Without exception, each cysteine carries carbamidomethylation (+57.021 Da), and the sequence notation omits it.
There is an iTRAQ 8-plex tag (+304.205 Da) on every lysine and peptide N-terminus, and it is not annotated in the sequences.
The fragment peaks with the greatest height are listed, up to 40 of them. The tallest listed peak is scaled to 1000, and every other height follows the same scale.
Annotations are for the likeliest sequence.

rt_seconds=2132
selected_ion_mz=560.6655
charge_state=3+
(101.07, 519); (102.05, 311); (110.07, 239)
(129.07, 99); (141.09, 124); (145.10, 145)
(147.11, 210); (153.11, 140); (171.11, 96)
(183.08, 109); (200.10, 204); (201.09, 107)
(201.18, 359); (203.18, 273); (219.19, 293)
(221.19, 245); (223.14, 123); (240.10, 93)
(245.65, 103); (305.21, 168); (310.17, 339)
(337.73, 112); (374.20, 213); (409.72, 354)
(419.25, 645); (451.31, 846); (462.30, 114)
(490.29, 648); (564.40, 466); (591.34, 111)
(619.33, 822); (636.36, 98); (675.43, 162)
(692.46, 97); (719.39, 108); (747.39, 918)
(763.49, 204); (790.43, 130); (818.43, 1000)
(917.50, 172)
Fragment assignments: 818.43 b5, 747.39 b4, 451.31 y1, 619.33 b3, 490.29 b2, 419.25 b1, 101.07 Imm-Q, 564.40 y2, 102.05 Imm-E, 763.49 y4, 200.10 internal QA, 917.50 b6, 305.21 tag ion, 675.43 y3-NH3, 790.43 a5, 462.30 a2, 591.34 a3, 183.08 internal AE-H2O, 719.39 a4, 201.09 internal AE, 692.46 y3, 171.11 internal AV
Shortlist:
#1 NAEQAVAQLK | very strong
Mods: only the fixed ones | Molecular formula: C59[13C]14H126N20[15N]2O22 | Calculated mass: 1678.9827 Da | Precursor mass error: -4.8 ppm | Residues the ladder does not order: none

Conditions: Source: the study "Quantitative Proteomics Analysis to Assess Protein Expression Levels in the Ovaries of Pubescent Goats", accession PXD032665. Species of origin: Capra hircus. The sample: strain: Anhui white goat; material: ovary; itraq mix: prepubertal and pubertal ovaries. Digestion enzyme: trypsin. Spectra from Q Exactive HF.